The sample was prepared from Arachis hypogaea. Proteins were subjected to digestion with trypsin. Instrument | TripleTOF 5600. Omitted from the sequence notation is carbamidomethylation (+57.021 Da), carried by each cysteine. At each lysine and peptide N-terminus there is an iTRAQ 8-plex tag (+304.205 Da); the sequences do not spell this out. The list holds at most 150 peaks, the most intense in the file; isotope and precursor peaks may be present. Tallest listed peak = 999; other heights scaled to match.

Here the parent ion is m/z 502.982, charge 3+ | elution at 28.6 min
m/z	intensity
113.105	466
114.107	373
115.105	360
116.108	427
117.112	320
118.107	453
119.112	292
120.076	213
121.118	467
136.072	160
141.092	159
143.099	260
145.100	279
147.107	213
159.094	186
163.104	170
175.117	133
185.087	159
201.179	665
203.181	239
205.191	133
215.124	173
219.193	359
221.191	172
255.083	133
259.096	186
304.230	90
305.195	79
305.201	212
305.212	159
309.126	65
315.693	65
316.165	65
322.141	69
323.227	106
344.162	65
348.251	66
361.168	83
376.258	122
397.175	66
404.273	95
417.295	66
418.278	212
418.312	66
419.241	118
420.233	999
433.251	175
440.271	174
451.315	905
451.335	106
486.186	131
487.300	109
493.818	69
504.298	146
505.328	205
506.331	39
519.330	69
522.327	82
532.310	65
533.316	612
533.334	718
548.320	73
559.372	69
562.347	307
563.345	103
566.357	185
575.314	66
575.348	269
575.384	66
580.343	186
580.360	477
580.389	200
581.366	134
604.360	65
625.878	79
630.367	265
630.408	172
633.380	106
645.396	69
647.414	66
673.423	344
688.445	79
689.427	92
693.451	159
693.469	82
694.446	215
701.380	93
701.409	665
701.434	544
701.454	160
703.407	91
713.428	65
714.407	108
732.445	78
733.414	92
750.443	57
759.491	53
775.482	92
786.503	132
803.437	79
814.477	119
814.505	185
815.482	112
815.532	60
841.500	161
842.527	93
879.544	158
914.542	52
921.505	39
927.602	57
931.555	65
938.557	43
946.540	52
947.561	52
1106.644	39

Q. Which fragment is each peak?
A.
113.11,reporter
114.11,reporter
115.11,reporter
116.11,reporter
117.11,reporter
118.11,reporter
119.11,reporter
121.12,reporter
305.21,intact tag
420.23,b1
451.32,y1
505.33,a2
506.33,a2 isotope
533.32,b2
562.35,y2-H2O
580.36,y2
581.37,y2 isotope
630.37,b3
693.45,y3
701.41,b4
786.50,a5
814.51,b5

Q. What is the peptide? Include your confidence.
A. {"DLPAILEK": "99%"}

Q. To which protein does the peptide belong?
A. Enhancer of mRNA-decapping protein 4 WD40 repeat region domain-containing protein (Ahy_B01g051986, A0A445ANH3), residues 1040 to 1047.

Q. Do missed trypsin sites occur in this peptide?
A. The peptide contains none.

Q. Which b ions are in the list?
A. b1, b2, b3, b4 and b5.